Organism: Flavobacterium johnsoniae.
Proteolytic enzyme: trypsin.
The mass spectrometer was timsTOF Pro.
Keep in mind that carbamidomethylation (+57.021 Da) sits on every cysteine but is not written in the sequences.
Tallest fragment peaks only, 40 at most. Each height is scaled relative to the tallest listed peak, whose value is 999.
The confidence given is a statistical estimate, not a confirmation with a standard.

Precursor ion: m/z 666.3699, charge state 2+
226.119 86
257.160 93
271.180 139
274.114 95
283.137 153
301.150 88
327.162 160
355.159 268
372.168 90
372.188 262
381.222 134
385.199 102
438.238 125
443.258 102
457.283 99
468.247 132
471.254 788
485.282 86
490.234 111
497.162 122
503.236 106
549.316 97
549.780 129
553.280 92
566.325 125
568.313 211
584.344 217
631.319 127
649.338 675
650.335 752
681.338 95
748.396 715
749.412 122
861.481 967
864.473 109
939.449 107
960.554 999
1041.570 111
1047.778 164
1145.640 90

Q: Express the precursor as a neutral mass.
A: The neutral mass is 1330.725 Da, from (m/z − 1.00728) × 2.

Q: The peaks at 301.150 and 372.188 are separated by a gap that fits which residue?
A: The residue matching the gap of 71.038 is alanine (A), residue mass 71.037.

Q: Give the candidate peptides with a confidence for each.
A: {"VSNAVIVPNYGAK": 0.99}

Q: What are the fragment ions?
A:
  438.238 y4
  649.338 y6 +PN
  748.396 y7 +V
  861.481 y8 +I
  960.554 y9 +V
  1145.640 y11 +NA
  301.150 b3 +VSN
  372.188 b4 +A
  471.254 b5 +V
  584.344 b6 +I
  257.160 y3-H2O
  283.137 b3-H2O
  355.159 b4-NH3
  566.325 b6-H2O

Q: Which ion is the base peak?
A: That peak, m/z 960.554, is y9: the last 9 residues (VIVPNYGAK), charge 1+.

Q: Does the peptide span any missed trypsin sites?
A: Zero.

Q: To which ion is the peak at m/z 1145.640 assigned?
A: At m/z 1145.640 the ion is y11, which denotes the last 11 residues (NAVIVPNYGAK), charge 1+.

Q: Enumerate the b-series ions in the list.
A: b3, b4, b5 and b6.